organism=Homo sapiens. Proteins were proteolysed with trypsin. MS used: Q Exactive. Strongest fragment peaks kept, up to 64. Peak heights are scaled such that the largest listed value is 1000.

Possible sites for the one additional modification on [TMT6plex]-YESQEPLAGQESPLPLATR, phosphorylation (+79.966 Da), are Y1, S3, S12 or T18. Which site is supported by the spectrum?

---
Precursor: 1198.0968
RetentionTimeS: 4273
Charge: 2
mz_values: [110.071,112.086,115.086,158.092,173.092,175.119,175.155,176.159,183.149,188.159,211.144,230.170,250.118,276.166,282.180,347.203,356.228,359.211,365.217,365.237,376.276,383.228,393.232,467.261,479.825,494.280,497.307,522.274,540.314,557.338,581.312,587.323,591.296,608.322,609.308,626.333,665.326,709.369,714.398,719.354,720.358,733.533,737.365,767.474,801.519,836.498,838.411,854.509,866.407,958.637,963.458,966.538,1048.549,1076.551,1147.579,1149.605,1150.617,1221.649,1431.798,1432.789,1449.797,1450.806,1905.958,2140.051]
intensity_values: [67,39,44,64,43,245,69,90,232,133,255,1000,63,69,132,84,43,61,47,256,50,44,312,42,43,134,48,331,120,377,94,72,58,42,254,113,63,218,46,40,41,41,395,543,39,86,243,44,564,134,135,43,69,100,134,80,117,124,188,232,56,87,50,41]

Agreement with y3 at 347.203, y5 at 557.338 and y7 at 767.474 is found for S12 but not for T18. A modification at S12 accounts for b3 at 609.308, b4 at 737.365 and b5 at 866.407, whereas one at S3 does not. For b2 at 522.274, b4 at 737.365 and b5 at 866.407, S12 gives a match and placement on Y1 gives none. The modification is assigned to S12: [TMT6plex]-YESQEPLAGQES[Phospho]PLPLATR.

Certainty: confident
Marked peaks: immonium R-NH3 112.086, y1-NH3 158.092, internal-AT 173.092, y1 175.119, internal-PL-CO 183.149, internal-PL 211.144, tag ion 230.170, y2 276.166, internal-PLA 282.180, y3 347.203, a1 365.237, internal-PLAT 383.228, b1 393.232, internal-PLAGQ 467.261, a2 494.280, b2 522.274, y5-NH3 540.314, y5 557.338, a3 581.312, b3-H2O 591.296, b3 609.308, a4 709.369, b4-H2O 719.354, b4 737.365, y7 767.474, y8-H3PO4 836.498, a5 838.411, b5 866.407, b6 963.458, a7 1048.549, b7 1076.551, b8 1147.579, y11-H3PO4 1150.617, y12-H3PO4 1221.649, y14-H3PO4 1431.798, y14-H3PO4 isotope 1432.789